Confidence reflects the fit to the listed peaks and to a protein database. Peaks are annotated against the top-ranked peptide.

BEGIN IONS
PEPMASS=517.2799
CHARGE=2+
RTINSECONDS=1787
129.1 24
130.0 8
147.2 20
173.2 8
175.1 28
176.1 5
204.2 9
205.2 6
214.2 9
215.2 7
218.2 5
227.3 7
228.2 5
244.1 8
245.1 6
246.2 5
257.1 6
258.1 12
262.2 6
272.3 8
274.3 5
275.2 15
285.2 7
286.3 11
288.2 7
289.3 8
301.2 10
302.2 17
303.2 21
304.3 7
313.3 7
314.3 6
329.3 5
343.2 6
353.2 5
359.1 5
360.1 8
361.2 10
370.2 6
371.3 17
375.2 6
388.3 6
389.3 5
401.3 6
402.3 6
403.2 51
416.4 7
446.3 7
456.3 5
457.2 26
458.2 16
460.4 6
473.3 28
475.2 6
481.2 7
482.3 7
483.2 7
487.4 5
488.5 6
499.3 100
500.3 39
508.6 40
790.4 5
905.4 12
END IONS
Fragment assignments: no assignments
ID: unassigned
Precursor neutral mass: 1032.545 Da

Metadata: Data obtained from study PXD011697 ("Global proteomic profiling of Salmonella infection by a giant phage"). Sample: Salmonella phage SPN3US. Recorded for this sample: material: cells; medium: M9CA medium with glucose. Digest: trypsin. The peptides were measured on Orbitrap Fusion Lumos. MS2 resolution: low (0.5 m/z tolerance).